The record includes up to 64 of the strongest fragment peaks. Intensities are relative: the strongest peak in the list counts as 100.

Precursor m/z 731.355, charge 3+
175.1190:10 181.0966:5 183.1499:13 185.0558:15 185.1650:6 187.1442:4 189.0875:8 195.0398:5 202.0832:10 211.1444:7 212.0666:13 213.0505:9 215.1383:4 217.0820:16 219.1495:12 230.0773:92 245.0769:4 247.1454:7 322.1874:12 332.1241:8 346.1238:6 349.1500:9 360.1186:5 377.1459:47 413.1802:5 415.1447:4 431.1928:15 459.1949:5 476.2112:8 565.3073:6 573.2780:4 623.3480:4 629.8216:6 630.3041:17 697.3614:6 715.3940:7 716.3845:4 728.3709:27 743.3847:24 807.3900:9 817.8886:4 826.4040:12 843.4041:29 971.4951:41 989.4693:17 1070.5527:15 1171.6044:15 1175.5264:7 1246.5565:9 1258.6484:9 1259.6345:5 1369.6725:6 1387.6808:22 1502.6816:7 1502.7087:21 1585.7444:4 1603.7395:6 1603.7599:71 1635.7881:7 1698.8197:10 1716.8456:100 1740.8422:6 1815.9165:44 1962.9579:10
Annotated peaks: 175.1190 y1 | 565.3073 y4 | 728.3709 y5 | 843.4041 y6 | 971.4951 y7 | 1070.5527 y8 | 1171.6044 y9 | 1258.6484 y10 | 629.8216 y10(2+) | 1387.6808 y11 | 1502.7087 y12 | 1603.7599 y13 | 1716.8456 y14 | 1815.9165 y15 | 1962.9579 y16 | 230.0773 b2 | 377.1459 b3 | 476.2112 b4 | 1369.6725 y11-H2O | 1585.7444 y13-H2O | 1698.8197 y14-H2O | 212.0666 b2-H2O | 213.0505 b2-NH3 | 360.1186 b3-NH3 | 202.0832 a2 | 349.1500 a3 | 187.1442 internal-IT-CO | 189.0875 internal-ST | 215.1383 internal-IT | 217.0820 internal-TD | 219.1495 internal-FV-CO | 245.0769 internal-DE | 247.1454 internal-FV | 346.1238 internal-TDE
Call: DNFVITDESTVKDYYNIR (prob. 0.99)
Elemental formula: C97H146N24O34; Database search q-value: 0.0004; Neutral mass: 2191.043 Da

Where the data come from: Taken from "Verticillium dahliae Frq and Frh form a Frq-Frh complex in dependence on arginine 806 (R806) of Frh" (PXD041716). The sample was prepared from Verticillium dahliae JR2. The protein sample was treated with trypsin for digestion. The measurements were made on Q Exactive HF. Fragments with a clear isotope pattern were recalculated as singly charged ions.